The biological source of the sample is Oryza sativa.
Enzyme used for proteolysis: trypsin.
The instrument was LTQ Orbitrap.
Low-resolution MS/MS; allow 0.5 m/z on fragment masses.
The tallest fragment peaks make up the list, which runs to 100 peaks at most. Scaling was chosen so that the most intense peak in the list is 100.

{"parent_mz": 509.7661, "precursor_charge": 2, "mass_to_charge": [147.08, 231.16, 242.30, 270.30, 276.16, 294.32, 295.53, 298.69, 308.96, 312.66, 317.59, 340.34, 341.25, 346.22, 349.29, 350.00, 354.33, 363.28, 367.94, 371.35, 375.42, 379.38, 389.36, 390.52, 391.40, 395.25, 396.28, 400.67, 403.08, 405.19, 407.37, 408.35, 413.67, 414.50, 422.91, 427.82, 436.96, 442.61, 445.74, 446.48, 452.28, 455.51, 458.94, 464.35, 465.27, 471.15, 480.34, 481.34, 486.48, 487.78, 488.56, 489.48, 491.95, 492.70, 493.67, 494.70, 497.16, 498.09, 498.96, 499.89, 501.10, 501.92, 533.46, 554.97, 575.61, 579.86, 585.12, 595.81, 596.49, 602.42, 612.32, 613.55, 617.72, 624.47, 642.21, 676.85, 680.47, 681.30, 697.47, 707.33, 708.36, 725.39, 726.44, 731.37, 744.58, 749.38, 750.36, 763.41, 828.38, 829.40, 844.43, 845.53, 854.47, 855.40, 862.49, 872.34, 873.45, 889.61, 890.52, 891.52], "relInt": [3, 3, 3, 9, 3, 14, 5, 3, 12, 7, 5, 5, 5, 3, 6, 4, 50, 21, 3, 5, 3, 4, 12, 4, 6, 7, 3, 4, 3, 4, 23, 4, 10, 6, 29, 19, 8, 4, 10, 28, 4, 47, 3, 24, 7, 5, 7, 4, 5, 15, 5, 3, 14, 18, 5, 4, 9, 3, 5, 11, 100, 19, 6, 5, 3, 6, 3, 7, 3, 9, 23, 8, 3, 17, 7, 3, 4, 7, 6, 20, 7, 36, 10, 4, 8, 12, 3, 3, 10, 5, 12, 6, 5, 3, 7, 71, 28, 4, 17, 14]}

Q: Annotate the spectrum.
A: 147.08 is y1 +K | 294.32 is y2 +F | 395.25 is y3 +T | 612.32 is y5 +GC[Carbamidomethyl] | 749.38 is y6 +H | 862.49 is y7 +L | 270.30 is b2 +RL | 407.37 is b3 +H | 464.35 is b4 +G | 624.47 is b5 +C[Carbamidomethyl] | 725.39 is b6 +T | 363.28 is b6(2+) | 872.34 is b7 +F | 731.37 is y6-H2O | 389.36 is b3-H2O | 707.33 is b6-H2O | 854.47 is b7-H2O | 242.30 is a2 | 379.38 is a3 | 844.43 is y7-H2O or a7 | 501.10 is precursor-H2O(2+) | 390.52 is b3-H2O isotope | 408.35 is b3 isotope | 465.27 is b4 isotope | 726.44 is b6 isotope | 750.36 is y6 isotope | 873.45 is b7 isotope

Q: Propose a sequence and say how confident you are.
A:
1. RLHGC[Carbamidomethyl]TFK - 0.99

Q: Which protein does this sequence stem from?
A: Os06g0319700 protein (Os06g0319700, A0A0P0WWE5), residues 28 to 35 (not unique: other genes encoding it, 1).

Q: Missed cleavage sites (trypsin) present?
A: 1 altogether: after R1.

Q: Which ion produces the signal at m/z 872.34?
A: m/z 872.34 is labelled b7, which refers to the first 7 residues (RLHGCTF), charge 1+.

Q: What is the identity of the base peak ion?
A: The identity of the m/z 501.10 peak is precursor-H2O(2+): the whole peptide after loss of water.